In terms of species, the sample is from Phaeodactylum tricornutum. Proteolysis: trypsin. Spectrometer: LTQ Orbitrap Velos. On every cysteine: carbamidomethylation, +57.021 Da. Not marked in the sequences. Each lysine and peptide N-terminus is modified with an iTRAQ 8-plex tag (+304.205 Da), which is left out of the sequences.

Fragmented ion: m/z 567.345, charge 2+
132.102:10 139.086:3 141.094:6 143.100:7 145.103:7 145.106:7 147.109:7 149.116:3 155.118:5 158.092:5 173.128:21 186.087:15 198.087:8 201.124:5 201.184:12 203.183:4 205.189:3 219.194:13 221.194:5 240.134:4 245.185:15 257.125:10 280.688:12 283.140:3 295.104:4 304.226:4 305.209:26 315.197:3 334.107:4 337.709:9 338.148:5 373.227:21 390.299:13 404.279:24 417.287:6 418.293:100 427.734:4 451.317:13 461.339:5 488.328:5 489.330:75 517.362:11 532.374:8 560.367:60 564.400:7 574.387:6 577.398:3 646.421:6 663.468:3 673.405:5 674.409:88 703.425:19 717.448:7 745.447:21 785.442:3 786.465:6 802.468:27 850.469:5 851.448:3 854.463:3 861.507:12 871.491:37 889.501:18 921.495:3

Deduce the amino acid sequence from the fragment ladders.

The precursor sits at m/z 567.345 with charge 2+, so the neutral mass is 1132.675 Da.

We read the b series from the N-terminus, starting from a proton (1.007):
b1 418.293: +417.286 = L/I with the terminal +304.21
b2 489.330: +71.037 = A
b3 560.367: +71.037 = A
b4 674.409: +114.042 = N
b5 745.447: +71.038 = A
b6 802.468: +57.021 = G
b7 889.501: +87.033 = S
Final b -> MH+ less water: 226.17 = perhaps L/I + L/I

What the steps support is LAANAGS[226.17]; they leave the rest open. Mass does not tell L from I, so L stands for either.

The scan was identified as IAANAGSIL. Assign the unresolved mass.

226.17 = IL (calculated 226.168)
Total: 1132.676 Da calculated, 1132.675 Da from the precursor.

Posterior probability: 99%
Annotated peaks: {"418.293": "b1+", "674.409": "b4+", "489.330": "b2+", "560.367": "b3+", "871.491": "b7-H2O+", "802.468": "b6+", "305.209": "intact tag", "745.447": "b5+", "173.128": "internal SI-CO", "889.501": "b7+", "245.185": "y2+", "186.087": "internal AN", "390.299": "a1+", "861.507": "a7+", "132.102": "y1+", "257.125": "internal AAN", "532.374": "a3+", "717.448": "a5+", "158.092": "internal AN-CO", "461.339": "a2+", "201.124": "internal SI", "785.442": "b6-NH3+"}